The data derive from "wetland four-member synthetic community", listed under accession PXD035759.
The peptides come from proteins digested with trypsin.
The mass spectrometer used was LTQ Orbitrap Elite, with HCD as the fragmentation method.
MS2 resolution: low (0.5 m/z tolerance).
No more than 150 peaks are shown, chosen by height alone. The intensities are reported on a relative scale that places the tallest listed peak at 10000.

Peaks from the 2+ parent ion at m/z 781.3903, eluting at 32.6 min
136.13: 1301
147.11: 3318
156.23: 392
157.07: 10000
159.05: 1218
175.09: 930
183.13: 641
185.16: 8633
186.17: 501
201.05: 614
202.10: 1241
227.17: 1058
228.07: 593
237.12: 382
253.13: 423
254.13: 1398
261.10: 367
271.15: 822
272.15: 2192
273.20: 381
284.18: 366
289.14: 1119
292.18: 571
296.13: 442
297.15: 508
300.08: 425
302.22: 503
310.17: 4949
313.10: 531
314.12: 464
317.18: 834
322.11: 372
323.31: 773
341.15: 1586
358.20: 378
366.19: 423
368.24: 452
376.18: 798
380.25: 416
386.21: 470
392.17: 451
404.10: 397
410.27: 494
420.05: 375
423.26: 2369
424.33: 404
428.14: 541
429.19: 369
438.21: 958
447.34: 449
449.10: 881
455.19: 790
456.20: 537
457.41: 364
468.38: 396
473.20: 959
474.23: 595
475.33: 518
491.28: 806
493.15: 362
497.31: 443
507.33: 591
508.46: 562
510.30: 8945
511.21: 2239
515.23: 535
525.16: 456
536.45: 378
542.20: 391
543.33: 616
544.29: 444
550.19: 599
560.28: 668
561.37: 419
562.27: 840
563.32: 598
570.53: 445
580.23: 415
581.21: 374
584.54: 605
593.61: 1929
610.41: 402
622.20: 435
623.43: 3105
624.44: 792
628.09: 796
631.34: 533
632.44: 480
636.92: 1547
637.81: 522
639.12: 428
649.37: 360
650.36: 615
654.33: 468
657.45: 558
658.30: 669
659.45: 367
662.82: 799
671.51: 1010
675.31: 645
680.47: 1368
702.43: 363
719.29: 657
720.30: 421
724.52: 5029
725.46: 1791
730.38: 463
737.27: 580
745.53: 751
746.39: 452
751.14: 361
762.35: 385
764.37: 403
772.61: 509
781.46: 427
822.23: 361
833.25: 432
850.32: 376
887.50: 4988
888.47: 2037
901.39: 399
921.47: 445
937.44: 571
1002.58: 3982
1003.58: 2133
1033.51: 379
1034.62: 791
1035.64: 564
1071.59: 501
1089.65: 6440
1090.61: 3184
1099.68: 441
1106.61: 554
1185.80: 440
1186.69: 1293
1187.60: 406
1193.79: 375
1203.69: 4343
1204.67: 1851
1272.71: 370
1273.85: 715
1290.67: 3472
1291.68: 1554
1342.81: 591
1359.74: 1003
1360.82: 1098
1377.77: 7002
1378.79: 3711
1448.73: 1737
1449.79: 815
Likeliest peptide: LASSNSDYTISLYK
Conf.: secure
Modified residues: none
Chemical formula: C69H108N16O25
Mass error: -0.7 ppm
Matched intensity: 67%
Protein's organism: Ruminiclostridium cellulolyticum
Observed mass: 1560.766 Da
Labelled peaks: 147.11 = y1, 310.17 = y2, 423.26 = y3, 510.30 = y4, 623.43 = y5, 724.52 = y6, 887.50 = y7, 1002.58 = y8, 1089.65 = y9, 1203.69 = y10, 1290.67 = y11, 1377.77 = y12, 1448.73 = y13, 185.16 = b2, 272.15 = b3, 473.20 = b5, 560.28 = b6, 675.31 = b7, 292.18 = y2-H2O, 1071.59 = y9-H2O, 1186.69 = y10-NH3, 1272.71 = y11-H2O, 636.92 = y11-H2O²⁺, 1359.74 = y12-H2O, 680.47 = y12-H2O²⁺, 254.13 = b3-H2O, 341.15 = b4-H2O, 455.19 = b5-H2O, 542.20 = b6-H2O, 543.33 = b6-NH3, 658.30 = b7-NH3, 921.47 = b9-H2O, 157.07 = a2, 136.13 = immonium Y, 424.33 = y3 13C, 511.21 = y4 13C, 624.44 = y5 13C, 659.45 = b7-NH3 13C, 725.46 = y6 13C, 888.47 = y7 13C, 1003.58 = y8 13C, 1090.61 = y9 13C, 1187.60 = y10-NH3 13C, 1204.67 = y10 13C, 1291.68 = y11 13C, 1378.79 = y12 13C, 1449.79 = y13 13C